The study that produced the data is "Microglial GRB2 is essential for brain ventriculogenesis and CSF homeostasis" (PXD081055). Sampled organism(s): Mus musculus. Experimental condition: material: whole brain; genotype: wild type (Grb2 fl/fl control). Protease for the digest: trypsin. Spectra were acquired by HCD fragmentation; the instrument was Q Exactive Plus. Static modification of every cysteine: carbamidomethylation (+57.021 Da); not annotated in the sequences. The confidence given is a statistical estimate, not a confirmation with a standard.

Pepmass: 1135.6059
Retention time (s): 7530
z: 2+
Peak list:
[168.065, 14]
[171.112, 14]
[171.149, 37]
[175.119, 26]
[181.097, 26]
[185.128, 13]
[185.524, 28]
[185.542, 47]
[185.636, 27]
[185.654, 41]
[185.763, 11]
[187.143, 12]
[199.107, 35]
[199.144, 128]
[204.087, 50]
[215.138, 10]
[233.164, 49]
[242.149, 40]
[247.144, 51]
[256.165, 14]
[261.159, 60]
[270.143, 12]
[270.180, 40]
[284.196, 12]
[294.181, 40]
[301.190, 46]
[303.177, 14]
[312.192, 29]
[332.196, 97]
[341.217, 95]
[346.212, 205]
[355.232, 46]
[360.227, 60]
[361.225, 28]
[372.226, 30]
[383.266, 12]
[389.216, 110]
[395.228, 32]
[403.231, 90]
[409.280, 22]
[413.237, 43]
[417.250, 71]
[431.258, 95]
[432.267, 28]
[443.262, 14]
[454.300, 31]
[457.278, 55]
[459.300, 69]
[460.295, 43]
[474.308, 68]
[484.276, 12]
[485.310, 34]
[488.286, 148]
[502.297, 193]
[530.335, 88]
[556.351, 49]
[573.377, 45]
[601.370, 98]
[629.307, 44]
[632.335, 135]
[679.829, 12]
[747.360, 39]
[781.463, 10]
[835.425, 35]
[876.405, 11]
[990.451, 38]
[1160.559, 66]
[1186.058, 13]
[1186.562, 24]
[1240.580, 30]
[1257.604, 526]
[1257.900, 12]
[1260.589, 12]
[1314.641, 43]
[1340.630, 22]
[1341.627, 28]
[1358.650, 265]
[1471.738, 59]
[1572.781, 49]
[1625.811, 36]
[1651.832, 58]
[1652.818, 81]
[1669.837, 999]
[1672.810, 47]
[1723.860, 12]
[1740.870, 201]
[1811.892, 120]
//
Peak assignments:
171.112 internal GL
171.149 a2
175.119 y1
181.097 internal PT-H2O
185.128 internal IA
187.143 internal TI-CO
199.107 internal PT
199.144 b2
215.138 internal TI
233.164 internal FI-CO
242.149 internal LQ
247.144 internal VF
256.165 internal IAA
261.159 internal FI
270.143 internal APT
294.181 internal PTI-H2O
303.177 y2
312.192 internal PTI
332.196 internal FIA
346.212 b3
360.227 internal VFI
403.231 internal FIAA
413.237 internal PTIT
459.300 b4
530.335 b5
573.377 a6
601.370 b6
629.307 y11^2
632.335 y5
679.829 y12^2
747.360 y6
781.463 b8-H2O
835.425 y15^2
876.405 y7
990.451 y8
1160.559 y10
1240.580 y11-NH3
1257.604 y11
1340.630 y12-H2O
1341.627 y12-NH3
1358.650 y12
1471.738 y13
1572.781 y14
1651.832 y15-H2O
1652.818 y15-NH3
1669.837 y15
1723.860 y16-NH3
1740.870 y16
ID: VVFIAAPTITPGLNEDESLQR
Assignment confidence: 99%
Elemental formula: C101H164N26O33; Calculated monoisotopic mass: 2269.1954 Da; Precursor error: +0.8 ppm; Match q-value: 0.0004; Source protein: Peripheral plasma membrane protein CASK (Cask, O70589); Protein positions: 854-874; Species: Mus musculus; Precursor neutral mass: 2269.197 Da; Residues whose order the peaks leave open: G12-L13, E17-L19